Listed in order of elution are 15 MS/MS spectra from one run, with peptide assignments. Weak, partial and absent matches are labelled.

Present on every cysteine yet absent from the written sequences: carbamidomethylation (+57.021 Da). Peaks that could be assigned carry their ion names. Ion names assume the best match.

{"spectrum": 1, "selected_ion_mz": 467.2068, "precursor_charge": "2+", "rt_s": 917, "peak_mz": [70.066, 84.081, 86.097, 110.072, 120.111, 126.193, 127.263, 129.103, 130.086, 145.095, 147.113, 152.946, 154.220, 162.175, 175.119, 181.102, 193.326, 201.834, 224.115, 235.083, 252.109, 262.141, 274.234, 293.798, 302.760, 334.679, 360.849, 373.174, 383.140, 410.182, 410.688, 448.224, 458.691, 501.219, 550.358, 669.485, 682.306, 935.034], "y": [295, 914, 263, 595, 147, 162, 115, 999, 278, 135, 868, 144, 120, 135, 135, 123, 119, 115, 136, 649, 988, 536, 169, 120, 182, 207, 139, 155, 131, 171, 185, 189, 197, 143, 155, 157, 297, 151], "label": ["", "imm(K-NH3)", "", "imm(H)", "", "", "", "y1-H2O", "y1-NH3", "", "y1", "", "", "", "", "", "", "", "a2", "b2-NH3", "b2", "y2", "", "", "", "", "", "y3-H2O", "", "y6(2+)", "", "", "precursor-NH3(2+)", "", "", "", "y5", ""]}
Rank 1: NHYQEDK - favoured
Observed mass: 932.399 Da

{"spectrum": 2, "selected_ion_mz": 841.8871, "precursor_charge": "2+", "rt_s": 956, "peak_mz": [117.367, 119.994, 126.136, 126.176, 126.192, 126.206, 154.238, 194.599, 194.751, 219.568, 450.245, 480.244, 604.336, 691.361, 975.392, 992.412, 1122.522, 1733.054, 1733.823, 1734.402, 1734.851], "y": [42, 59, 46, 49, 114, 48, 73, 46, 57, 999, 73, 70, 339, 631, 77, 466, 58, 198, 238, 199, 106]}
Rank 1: no confident match
Observed mass: 1681.760 Da

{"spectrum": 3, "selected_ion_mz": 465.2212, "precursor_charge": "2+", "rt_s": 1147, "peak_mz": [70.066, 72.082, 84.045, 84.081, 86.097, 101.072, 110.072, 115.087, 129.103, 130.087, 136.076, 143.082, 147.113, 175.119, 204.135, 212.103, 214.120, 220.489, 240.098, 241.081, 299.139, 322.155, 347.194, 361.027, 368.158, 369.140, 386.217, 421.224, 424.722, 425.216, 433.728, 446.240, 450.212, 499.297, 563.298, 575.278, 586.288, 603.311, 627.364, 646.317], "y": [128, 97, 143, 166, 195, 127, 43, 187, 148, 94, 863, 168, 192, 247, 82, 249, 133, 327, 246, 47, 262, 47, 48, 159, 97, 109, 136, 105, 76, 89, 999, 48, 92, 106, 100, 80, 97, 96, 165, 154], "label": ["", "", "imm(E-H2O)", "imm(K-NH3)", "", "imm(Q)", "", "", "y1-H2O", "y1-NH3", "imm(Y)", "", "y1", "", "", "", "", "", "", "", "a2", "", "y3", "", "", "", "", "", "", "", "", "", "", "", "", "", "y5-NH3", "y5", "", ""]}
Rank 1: YYQQAEK - uncertain
Observed mass: 928.428 Da

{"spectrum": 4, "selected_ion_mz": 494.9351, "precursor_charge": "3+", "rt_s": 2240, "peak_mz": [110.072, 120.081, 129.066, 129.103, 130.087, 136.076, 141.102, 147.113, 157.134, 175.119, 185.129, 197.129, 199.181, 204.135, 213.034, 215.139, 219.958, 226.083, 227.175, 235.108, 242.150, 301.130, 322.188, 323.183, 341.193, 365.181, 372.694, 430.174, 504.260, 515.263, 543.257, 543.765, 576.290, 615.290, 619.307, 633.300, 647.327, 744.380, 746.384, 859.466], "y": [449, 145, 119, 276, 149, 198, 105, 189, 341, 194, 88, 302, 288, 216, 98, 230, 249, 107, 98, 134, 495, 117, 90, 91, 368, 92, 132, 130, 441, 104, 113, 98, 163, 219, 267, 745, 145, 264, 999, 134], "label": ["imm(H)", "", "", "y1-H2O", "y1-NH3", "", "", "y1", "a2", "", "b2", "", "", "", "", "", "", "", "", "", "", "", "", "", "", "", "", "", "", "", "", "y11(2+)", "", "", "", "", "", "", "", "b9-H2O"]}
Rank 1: AIVIHNAGTVGDTSK - uncertain
Observed mass: 1481.783 Da

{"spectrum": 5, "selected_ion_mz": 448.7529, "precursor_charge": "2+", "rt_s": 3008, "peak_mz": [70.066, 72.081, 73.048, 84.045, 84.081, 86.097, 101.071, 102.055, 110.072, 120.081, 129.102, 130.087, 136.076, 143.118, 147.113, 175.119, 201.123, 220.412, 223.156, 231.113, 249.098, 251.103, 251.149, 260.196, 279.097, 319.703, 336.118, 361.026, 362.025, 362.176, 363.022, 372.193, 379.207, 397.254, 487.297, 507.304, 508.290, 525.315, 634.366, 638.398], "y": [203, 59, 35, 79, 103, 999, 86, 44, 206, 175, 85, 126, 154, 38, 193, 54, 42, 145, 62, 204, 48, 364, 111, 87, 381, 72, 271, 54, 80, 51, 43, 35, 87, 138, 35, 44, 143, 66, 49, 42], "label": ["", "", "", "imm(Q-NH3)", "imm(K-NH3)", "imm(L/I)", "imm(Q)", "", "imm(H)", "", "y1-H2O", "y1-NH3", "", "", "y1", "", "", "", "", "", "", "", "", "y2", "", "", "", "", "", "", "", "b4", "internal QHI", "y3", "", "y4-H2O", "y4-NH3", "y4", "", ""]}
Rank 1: NGLSQHIK - favoured; or NGSLQHIK - outside chance
The order of two neighbouring residues is in doubt.
Observed mass: 895.491 Da

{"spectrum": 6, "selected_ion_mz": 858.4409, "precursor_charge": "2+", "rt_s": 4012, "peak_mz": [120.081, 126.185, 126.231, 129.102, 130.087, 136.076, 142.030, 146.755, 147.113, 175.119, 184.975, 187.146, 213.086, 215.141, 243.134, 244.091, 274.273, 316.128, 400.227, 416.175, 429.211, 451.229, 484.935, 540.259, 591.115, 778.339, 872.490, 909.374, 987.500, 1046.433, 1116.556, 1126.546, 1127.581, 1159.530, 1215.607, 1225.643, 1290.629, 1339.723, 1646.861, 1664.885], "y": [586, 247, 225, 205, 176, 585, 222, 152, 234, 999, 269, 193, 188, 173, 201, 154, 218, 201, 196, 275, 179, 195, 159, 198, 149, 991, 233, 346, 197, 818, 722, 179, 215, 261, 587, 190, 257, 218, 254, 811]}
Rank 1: no peptide assigned
Observed mass: 1714.867 Da

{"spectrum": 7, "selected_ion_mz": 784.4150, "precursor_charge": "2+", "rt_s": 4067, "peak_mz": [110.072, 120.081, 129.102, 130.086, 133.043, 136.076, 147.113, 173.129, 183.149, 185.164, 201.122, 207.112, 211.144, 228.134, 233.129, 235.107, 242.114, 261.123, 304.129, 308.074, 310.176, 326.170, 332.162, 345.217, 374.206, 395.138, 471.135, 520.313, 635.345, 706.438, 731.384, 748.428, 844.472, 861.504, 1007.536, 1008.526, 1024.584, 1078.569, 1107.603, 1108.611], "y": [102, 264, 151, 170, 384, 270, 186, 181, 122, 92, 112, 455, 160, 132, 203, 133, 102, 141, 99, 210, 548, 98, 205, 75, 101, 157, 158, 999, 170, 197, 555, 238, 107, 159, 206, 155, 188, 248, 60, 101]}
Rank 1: no confident match
Observed mass: 1566.815 Da
Part of the spectrum fits: SFCM[+15.9949]YILDPIYK (2+, m/z 783.37): y1 147.113, b2 235.107, y2 310.176, b3 395.138, y4 520.313, y5 635.345, y6 748.428, y7 861.504

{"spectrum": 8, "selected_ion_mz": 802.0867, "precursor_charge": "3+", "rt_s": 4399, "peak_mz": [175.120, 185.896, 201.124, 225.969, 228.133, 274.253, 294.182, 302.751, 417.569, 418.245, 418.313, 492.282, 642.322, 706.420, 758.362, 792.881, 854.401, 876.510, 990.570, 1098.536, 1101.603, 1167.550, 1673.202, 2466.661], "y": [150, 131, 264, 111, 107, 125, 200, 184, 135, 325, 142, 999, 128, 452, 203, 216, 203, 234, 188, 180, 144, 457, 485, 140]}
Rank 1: no confident match
Observed mass: 2403.238 Da

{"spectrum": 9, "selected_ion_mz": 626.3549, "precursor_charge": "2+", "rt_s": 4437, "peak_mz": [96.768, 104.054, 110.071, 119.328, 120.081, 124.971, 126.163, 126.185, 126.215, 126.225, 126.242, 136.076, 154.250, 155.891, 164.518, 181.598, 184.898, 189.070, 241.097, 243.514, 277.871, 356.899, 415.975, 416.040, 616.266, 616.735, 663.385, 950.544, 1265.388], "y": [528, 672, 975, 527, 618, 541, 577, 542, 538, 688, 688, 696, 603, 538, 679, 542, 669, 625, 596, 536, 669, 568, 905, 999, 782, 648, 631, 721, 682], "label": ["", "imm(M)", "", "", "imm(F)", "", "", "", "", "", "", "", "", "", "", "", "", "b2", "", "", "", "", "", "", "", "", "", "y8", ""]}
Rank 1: MGIEILSFTIK - uncertain
Observed mass: 1250.695 Da

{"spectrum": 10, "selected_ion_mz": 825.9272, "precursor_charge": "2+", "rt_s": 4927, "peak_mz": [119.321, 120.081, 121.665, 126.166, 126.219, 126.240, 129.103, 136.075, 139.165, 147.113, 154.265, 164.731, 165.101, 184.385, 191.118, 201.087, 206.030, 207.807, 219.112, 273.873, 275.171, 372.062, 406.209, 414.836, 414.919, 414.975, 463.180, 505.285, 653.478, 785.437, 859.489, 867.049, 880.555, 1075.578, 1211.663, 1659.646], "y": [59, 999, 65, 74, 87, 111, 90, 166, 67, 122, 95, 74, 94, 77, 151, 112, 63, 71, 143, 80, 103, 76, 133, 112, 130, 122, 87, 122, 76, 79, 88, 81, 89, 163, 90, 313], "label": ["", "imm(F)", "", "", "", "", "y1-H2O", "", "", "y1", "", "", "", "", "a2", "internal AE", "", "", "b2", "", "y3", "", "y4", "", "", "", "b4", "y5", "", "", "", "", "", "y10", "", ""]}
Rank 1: FAEDLSELLQVMAGK - secure
Calculated mass: 1649.8335 Da
Observed mass: 1649.840 Da
Stretches of unproven order: F1-A2, E3-D4, S6-Q10, A13-G14

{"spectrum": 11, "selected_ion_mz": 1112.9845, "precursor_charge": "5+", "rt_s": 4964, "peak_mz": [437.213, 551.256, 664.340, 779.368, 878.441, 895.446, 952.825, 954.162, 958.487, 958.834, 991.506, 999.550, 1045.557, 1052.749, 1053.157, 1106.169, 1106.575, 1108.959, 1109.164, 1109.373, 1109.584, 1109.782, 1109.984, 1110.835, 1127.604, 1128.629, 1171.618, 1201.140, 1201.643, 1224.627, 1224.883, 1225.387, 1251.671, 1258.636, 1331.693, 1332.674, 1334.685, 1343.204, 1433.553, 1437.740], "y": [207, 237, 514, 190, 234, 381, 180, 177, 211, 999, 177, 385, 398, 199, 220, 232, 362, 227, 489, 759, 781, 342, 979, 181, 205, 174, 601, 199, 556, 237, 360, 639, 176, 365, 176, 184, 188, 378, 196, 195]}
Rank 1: unidentified
Observed mass: 5559.886 Da

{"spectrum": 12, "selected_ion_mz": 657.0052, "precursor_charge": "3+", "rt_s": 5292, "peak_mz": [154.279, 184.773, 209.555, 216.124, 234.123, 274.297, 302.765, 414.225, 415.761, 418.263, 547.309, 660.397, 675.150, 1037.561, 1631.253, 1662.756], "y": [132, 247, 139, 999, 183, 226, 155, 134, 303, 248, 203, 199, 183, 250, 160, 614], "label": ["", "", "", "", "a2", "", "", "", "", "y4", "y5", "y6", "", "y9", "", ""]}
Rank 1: NFDGVVNSVETFLETGIK - uncertain
Observed mass: 1967.994 Da

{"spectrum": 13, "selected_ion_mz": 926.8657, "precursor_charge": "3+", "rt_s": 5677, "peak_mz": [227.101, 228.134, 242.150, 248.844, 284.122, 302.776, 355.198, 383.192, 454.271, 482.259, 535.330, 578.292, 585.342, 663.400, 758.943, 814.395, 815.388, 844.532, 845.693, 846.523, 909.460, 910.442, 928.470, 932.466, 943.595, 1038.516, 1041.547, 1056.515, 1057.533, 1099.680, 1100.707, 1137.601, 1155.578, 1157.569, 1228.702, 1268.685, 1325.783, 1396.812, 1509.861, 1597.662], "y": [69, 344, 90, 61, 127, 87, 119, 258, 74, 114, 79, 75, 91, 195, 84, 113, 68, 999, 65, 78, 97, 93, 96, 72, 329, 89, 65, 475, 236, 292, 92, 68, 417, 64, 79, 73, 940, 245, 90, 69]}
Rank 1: no peptide assigned
Observed mass: 2777.575 Da
Part of the spectrum fits: VQLTAGDELEVLIAPEGVVPVLQFLK (3+, m/z 926.53): b2 228.134, b8 814.395, y7 844.532, y8 943.595, b10 1056.515, y10 1099.680, y12 1325.783, y13 1396.812

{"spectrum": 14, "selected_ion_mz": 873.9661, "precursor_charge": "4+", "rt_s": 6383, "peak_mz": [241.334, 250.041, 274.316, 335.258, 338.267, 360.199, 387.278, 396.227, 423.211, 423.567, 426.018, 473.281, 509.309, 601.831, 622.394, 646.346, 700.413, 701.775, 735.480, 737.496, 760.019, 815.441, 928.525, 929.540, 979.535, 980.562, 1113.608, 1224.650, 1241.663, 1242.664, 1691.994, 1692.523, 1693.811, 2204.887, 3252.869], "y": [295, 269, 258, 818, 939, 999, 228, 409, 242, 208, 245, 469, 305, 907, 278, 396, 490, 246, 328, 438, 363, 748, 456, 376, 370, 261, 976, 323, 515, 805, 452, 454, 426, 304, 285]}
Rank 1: unassigned
Observed mass: 3491.835 Da

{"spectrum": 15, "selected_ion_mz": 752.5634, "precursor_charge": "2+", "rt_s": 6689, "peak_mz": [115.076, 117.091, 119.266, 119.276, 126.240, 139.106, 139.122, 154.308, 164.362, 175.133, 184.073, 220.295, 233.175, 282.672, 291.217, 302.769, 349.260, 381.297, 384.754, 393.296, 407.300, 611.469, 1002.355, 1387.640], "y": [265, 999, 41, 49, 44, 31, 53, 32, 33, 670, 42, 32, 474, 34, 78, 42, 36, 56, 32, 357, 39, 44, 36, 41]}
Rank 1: no reliable match
Observed mass: 1503.112 Da

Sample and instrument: This sample is of Drosophila melanogaster origin. Dissected flight muscle (30 flies per sample) processed with iST kit (trypsin); peptides separated on 25 cm C18 nanoLC column, 100 min gradient; Q Exactive HF, data-dependent top-10 acquisition, label-free. Sample details: material: flight muscle. Proteolysis was carried out with trypsin. Setup: Q Exactive HF, HCD.